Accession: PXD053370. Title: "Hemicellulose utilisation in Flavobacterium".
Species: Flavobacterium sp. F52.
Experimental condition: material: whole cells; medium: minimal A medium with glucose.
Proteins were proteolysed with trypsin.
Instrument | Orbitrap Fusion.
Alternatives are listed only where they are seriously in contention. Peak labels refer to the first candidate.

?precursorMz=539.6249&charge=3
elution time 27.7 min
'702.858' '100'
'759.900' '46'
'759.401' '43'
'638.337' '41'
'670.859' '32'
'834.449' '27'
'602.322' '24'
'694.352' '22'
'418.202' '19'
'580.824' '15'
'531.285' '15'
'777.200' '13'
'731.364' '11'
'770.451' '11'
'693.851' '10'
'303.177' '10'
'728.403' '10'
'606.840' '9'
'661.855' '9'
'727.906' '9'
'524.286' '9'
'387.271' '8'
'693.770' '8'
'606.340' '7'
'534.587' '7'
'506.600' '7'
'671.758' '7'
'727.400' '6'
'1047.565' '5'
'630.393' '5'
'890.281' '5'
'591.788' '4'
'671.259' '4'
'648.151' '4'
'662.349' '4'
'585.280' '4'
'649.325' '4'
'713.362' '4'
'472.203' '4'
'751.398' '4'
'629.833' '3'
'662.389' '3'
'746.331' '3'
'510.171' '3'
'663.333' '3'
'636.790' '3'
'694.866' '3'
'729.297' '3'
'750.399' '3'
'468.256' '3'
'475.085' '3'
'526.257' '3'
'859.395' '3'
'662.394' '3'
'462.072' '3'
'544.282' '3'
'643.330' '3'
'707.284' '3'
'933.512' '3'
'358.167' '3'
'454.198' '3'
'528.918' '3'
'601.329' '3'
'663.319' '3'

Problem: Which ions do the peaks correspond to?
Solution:
mz,ion
387.271,y3
472.203,EDLN internal
506.600,y13^3
524.286,y9^2
580.824,y10^2
606.340,y11-CH4SO^2
606.840,y11-CH4SO^2 13C
629.833,y11-NH3^2
630.393,y5
638.337,y11^2
670.859,y12-CH4SO^2
693.851,y12-H2O^2
694.352,y12-NH3^2
702.858,y12^2
713.362,b13-NH3^2
727.400,y13-CH4SO^2
727.906,y13-CH4SO^2 13C
728.403,y13-CH4SO^2 13C2
750.399,y13-H2O^2
759.401,y13^2
759.900,y13^2 13C
770.451,y7-CH4SO
834.449,y7
933.512,y8
1047.565,y9

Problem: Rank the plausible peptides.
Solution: VLEDLNVGM(+15.99)KDVIR, probability 99%